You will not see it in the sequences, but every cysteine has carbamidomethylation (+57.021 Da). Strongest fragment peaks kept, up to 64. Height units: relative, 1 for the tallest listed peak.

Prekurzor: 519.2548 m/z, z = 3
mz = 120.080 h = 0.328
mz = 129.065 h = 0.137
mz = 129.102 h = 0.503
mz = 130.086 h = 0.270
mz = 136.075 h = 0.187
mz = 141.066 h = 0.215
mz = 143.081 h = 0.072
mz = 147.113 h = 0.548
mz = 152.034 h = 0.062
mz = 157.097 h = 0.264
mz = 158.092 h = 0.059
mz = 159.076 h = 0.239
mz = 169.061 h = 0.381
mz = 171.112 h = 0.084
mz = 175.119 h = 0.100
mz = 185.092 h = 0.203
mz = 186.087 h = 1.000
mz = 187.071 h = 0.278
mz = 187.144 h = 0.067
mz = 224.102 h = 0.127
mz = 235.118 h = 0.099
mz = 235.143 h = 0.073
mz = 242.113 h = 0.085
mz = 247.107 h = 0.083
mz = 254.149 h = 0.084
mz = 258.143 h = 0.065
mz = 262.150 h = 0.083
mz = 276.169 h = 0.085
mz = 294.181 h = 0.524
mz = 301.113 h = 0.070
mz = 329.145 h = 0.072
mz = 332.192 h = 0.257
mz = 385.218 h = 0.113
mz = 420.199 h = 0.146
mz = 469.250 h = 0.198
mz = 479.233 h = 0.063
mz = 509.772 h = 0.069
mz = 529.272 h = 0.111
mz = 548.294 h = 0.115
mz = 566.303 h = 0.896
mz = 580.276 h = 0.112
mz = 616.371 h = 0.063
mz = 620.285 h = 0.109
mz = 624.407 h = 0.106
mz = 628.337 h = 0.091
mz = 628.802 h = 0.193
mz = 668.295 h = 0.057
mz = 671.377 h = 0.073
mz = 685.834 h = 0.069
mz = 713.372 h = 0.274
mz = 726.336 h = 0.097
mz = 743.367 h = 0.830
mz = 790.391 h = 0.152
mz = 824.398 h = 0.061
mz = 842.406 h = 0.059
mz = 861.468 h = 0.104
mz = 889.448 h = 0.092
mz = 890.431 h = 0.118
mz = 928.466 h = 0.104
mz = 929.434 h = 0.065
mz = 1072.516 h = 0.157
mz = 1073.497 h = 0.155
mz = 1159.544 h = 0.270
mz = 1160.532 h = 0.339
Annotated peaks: 120.080: Imm-F, 129.102: y1-H2O, 130.086: y1-NH3, 147.113: y1, 159.076: a2, 169.061: b2-H2O, 187.071: b2, 224.102: internal-PSG-H2O, 242.113: internal-PSG, 258.143: y2-NH3, 329.145: internal-PSGS, 332.192: y3, 420.199: internal-PHGQ, 469.250: y4, 566.303: y5, 580.276: y11++, 620.285: y12-NH3++, 628.802: y12++, 713.372: y6, 824.398: y7-NH3, 928.466: y8, 1072.516: y10, 1159.544: y11
ID: GQ[Deamidated]LPSGSSQFPHGQK (leaning, 75%); or GQLPSGSSQ[Deamidated]FPHGQK (doubtful, 25%)
From protein: Semenogelin-2 (SEMG2, Q02383)

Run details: Sample: Homo sapiens. Recorded for this sample: clinical group: histologically normal; time: adult; material: prostate; extract: basic reversed-phase peptide fractionation; method: basic reversed-phase fractionation, LTQ Orbitrap Elite; fraction: 02. The digesting enzyme was trypsin. For these spectra the fragmentation method was HCD.